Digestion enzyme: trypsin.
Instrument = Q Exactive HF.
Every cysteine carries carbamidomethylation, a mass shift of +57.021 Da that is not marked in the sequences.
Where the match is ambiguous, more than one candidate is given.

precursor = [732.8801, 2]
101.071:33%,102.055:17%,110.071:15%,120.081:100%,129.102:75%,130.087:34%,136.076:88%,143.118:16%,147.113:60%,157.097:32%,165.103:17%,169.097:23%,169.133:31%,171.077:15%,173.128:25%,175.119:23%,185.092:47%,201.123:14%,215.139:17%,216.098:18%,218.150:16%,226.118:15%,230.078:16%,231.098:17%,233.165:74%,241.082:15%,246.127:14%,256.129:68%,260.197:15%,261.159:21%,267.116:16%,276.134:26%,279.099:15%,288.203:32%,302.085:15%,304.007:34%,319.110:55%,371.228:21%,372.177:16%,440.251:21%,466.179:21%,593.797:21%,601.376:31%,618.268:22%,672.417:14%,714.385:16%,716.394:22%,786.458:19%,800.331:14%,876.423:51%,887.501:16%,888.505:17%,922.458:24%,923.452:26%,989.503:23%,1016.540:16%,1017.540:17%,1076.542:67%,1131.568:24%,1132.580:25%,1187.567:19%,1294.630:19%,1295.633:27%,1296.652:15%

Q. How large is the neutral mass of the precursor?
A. 1463.746 Da, where the mass equals 2 times (m/z − 1.00728).

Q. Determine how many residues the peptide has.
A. Number of residues: 12.

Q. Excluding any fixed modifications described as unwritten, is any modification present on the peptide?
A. No, none to report.

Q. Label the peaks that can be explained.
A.
147.113,y1
260.197,y2
716.394,y6
876.423,y7
989.503,y8
1076.542,y9
261.159,b2
129.102,y1-H2O
130.087,y1-NH3
371.228,y3-NH3
593.797,y10-H2O++
233.165,a2
101.071,immonium Q
120.081,immonium F

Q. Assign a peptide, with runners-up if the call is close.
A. IFQSLCDNVQIK
Conf.: 0.99

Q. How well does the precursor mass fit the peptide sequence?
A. The error is +1.0 ppm relative to the theoretical m/z of 732.8794.

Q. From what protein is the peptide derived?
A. Peptidase C51 domain-containing protein (HCBAA847_1530, A0AAI8QHF7), residues 148 to 159; number of other genes with the same peptide: 1.

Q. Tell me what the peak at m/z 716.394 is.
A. The peak at m/z 716.394 is y6: the last 6 residues (DNVQIK), charge 1+.